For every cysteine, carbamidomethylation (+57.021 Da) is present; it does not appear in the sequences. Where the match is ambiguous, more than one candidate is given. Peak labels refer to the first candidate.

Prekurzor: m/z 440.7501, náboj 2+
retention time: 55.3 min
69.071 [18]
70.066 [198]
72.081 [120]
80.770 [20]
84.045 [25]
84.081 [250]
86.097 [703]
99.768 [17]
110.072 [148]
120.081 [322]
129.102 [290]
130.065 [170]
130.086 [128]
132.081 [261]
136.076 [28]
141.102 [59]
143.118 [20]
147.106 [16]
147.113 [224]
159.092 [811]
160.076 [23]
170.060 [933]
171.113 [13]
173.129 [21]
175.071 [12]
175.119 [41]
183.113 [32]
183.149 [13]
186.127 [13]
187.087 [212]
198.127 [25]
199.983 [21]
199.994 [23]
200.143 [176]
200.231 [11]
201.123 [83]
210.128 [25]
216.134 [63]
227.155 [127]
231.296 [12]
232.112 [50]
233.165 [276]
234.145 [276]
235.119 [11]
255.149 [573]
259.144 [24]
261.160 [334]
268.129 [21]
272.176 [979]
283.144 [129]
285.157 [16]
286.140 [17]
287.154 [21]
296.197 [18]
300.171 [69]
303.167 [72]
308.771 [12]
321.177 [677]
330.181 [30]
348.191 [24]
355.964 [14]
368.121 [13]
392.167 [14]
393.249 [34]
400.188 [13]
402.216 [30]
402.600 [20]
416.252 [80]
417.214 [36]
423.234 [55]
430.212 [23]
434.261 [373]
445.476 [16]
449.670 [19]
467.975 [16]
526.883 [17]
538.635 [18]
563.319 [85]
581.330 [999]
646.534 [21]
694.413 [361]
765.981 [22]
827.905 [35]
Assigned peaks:
84.08	immonium K-NH3
86.10	immonium L/I
120.08	immonium F
129.10	y1-H2O
130.09	y1-NH3
147.11	y1
159.09	immonium W
173.13	internal LS-CO
175.07	internal SS
183.11	internal LS-H2O
201.12	internal LS
216.13	y2-H2O
233.17	internal IF-CO
234.15	y2
261.16	internal IF
272.18	a2
300.17	b2
303.17	y3-H2O
321.18	y3
330.18	internal FLS-H2O
348.19	internal FLS
416.25	y4-H2O
434.26	y4
563.32	y5-H2O
581.33	y5
694.41	y6
Possible sequences:
* WIFLSSK	firm, 99%
Modifications: none
Mass error: +0.2 ppm
Bonds covered: 6 of 6
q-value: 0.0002
Observed mass: 879.486 Da
Order taken from the database: none

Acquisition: The analysed material came from Schistosoma mansoni. The sample: material: esophageal fragment; time: adult, 45 days after mouse infection. The peptides result from digestion with trypsin.